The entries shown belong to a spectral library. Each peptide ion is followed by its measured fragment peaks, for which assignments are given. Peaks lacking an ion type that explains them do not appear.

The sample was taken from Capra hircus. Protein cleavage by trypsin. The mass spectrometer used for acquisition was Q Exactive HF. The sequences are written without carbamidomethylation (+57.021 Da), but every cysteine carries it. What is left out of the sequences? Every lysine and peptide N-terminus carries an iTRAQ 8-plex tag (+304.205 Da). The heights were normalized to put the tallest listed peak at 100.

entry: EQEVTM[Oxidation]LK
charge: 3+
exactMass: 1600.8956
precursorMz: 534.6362
masses: [101.071,102.055,305.208,434.251,451.315,562.309,564.399,647.436,663.357,691.353,748.486,790.416,873.455]
heights: [20,38,25,82,97,63,42,9,24,100,13,14,15]
annotation: ["imm(Q)","imm(E)","cleaved tag","b1","y1","b2","y2","y3-64","a3","b3","y4-64","b4","b5-18"]
Probability correct: 99%

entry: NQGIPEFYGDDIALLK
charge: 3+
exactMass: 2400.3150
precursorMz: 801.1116
masses: [136.076,199.109,227.103,283.145,305.210,311.139,336.119,374.171,419.252,451.315,547.311,564.400,604.332,677.482,689.422,700.391,717.417,748.521,943.515,1062.588,1090.584,1540.703]
heights: [43,8,37,8,8,5,5,21,16,54,14,36,62,18,34,6,100,26,26,5,19,8]
annotation: ["imm(Y)","internal-PE-28","internal-PE","internal-FY-28","cleaved tag","internal-FY","internal-YGD","internal-PEF","b1","y1","b2","y2","b3","y3","a4","b4-17","b4","y4","b6","a7","b7","b11"]
Probability correct: 99%

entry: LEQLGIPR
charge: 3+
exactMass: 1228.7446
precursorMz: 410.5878
masses: [101.071,102.055,158.093,175.119,254.159,255.145,272.172,418.293,442.278,519.345,547.335,555.362,647.398,666.395,675.395,683.420]
heights: [35,54,15,33,7,90,52,77,100,11,43,47,9,18,15,8]
annotation: ["imm(Q)","imm(E)","y1-17","y1","y2-18","y2-17","y2","b1","y4","a2","b2","y5","a3","y6-17","b3","y6"]
Probability correct: 99%

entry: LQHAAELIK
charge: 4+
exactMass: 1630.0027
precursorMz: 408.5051
masses: [101.071,102.055,110.071,143.082,209.104,305.210,342.209,377.728,413.246,418.293,451.314,477.767,518.356,546.352,564.399,655.411,683.413,754.449]
heights: [3,4,82,5,6,8,100,79,53,22,57,38,6,73,4,3,7,3]
annotation: ["imm(Q)","imm(E)","imm(H)","internal-AA","internal-HA","cleaved tag","b3^2","b4^2","b5^2","b1","y1","b6^2","a2","b2","y2","a3","b3","b4"]
Probability correct: 99%

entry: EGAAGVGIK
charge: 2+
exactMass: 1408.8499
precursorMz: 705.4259
masses: [305.208,406.256,434.251,451.314,491.272,534.318,562.309,605.355,621.418,633.348,690.368,789.440,790.448,846.457]
heights: [30,14,100,84,65,38,79,14,28,44,75,33,33,51]
annotation: ["cleaved tag","a1","b1","y1","b2","a3","b3","a4","y3","b4","b5","b6","b6 isotope","b7"]
Probability correct: 99%

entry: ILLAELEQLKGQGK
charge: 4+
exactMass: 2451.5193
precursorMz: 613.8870
masses: [101.071,102.055,305.210,418.294,451.314,508.337,531.378,563.359,619.903,644.462,693.415,715.499,844.547]
heights: [36,59,88,100,21,32,87,29,23,55,29,52,82]
annotation: ["imm(Q)","imm(E)","cleaved tag","b1","y1","y2","b2","y5^2","y6^2","b3","y4","b4","b5"]
Probability correct: 99%